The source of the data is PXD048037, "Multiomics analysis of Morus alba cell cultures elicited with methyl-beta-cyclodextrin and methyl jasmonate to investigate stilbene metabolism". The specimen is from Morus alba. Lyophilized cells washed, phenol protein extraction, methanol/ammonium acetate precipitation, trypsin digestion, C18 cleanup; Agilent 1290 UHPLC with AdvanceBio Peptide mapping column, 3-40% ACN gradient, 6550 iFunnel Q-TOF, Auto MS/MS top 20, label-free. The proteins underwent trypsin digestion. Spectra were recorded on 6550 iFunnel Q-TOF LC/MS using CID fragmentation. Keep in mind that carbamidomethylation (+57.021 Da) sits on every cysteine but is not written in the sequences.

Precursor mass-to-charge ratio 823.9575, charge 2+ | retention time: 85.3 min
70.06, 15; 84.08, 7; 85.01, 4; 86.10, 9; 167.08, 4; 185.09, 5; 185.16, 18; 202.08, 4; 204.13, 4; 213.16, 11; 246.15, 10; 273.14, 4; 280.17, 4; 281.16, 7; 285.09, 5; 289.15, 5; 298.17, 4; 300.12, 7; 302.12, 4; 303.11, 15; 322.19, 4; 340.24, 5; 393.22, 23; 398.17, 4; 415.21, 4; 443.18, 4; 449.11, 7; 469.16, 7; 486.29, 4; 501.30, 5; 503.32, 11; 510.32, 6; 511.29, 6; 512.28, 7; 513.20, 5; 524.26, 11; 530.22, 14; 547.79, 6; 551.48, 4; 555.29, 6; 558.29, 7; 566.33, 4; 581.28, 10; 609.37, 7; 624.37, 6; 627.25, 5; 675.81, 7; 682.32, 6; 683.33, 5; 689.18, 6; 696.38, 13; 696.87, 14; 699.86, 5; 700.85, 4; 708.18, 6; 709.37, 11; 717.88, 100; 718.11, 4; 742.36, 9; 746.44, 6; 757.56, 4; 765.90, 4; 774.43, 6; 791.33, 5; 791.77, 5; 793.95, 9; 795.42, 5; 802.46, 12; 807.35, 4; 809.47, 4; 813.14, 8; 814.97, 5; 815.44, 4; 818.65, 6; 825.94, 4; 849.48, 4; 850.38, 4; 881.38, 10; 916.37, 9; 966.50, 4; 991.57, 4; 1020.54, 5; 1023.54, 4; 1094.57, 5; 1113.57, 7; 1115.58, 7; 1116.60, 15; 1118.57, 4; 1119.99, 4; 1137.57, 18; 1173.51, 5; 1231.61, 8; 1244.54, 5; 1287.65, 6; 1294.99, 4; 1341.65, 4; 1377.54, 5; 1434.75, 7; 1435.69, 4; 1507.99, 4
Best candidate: VLPSLNGK[Carbamyl]LTGMAFR
Assignment confidence: 0.90
Also possible: -
Chemical formula: C73H123N21O20S | Backbone bonds with an ion: 10 of 14 | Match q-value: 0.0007
Peak annotations: y13 2+ 717.88, y3 393.22, a2 185.16, y10 1137.57, immonium P 70.06, y4 524.26, y13-NH3 2+ 709.37, b2 213.16, y5 581.28, immonium L/I 86.10, y13 1434.75, y9 2+ 512.28, y14 2+ 774.43, b5 510.32, b6 624.37, y7 795.42, prec-NH3 2+ 815.44, y9 1023.54, y14-NH3 2+ 765.90, y8 966.50, y2 322.19